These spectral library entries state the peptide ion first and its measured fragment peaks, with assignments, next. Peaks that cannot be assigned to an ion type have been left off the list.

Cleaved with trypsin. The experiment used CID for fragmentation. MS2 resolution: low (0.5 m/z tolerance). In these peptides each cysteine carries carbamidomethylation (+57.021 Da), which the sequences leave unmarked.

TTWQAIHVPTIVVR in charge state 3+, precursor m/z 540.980
{203.06, 8.7} [b2+] {342.85, 10.9} [y6++]
{410.86, 2.1} [b7-H2O++] {473.95, 19.3} [y12+++]
{517.65, 9.3} [y9++ or b9++] {588.42, 2.8} [b5+]
{684.56, 4.8} [y6+] {701.28, 34.3} [b6+]
{702.11, 4.3} [b6+ 13C] {710.20, 100.0} [y12++]
{937.51, 3.0} [b8+]
Estimated probability: 99%

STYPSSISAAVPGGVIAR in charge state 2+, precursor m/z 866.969
{669.44, 100.0} [y7+] {670.55, 22.0} [y7+ 13C]
{691.65, 26.7} [y15++] {736.41, 9.5} [b7+]
{768.59, 26.7} [y8+] {769.64, 6.9} [y8+ 13C]
{773.39, 9.0} [y16++] {839.54, 16.6} [y9+]
{858.32, 13.1} [precursor-H2O++] {947.51, 9.2} [b10-H2O+]
{948.49, 3.5} [b10-H2O+ 13C] {965.36, 5.8} [b10+]
{966.53, 1.8} [b10+ 13C] {997.65, 20.4} [y11+]
{998.75, 3.8} [y11+ 13C] {1064.54, 25.0} [b11+]
{1065.51, 9.0} [b11+ 13C]
Estimated probability: 99%

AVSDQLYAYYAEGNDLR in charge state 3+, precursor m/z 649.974
{258.14, 10.1} [b3+] {288.26, 15.3} [y2+]
{469.34, 39.6} [y8++] {501.45, 30.6} [b5+]
{517.44, 17.1} [y4+] {574.45, 94.5} [y5+]
{586.42, 52.3} [y10++] {587.81, 87.0} [b10++]
{614.63, 32.3} [b11-H2O++ or b6+] {623.38, 100.0} [b11++]
{668.10, 35.3} [y11++] {688.02, 43.2} [b12++]
{703.16, 52.5} [y6+] {716.51, 26.0} [b13++]
{777.44, 30.0} [b7+] {831.20, 35.1} [b15++]
{848.43, 39.7} [b8+] {889.75, 54.8} [y15++]
{1011.64, 58.5} [b9+]
Estimated probability: 99%

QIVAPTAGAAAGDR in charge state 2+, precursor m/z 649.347
{242.08, 3.3} [b2+] {347.17, 2.4} [y3+]
{412.31, 4.4} [b4+] {418.21, 4.8} [y4+]
{443.81, 10.6} [y10++] {479.36, 4.9} [y11++]
{542.42, 4.1} [y6-H2O+] {640.51, 100.0} [precursor-H2O++]
{664.42, 2.3} [b7-NH3+] {886.62, 34.3} [y10+]
{887.72, 2.0} [y10+ 13C] {957.65, 12.0} [y11+]
{1056.62, 4.4} [y12+] {1057.71, 2.7} [y12+ 13C]
Estimated probability: 99%

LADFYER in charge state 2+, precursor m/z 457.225
{300.25, 3.4} [b3+] {304.34, 8.0} [y2+]
{419.24, 10.2} [a4+] {448.28, 12.5} [precursor-H2O++]
{467.43, 16.4} [y3+] {468.34, 3.2} [y3+ 13C]
{614.62, 13.2} [y4+] {729.39, 100.0} [y5+]
{730.58, 11.3} [y5+ 13C] {800.53, 4.2} [y6+]
Estimated probability: 98%

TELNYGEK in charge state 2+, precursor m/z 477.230
{203.07, 15.7} [a2+] {231.15, 45.5} [b2+]
{333.31, 3.5} [y3+] {344.15, 2.2} [b3+]
{362.33, 4.1} [y6++] {458.32, 5.0} [b4+]
{468.05, 26.9} [precursor-H2O++] {496.28, 6.3} [y4+]
{610.36, 15.3} [y5+] {611.38, 4.9} [y5+ 13C]
{723.40, 100.0} [y6+] {724.54, 18.9} [y6+ 13C]
Estimated probability: 98%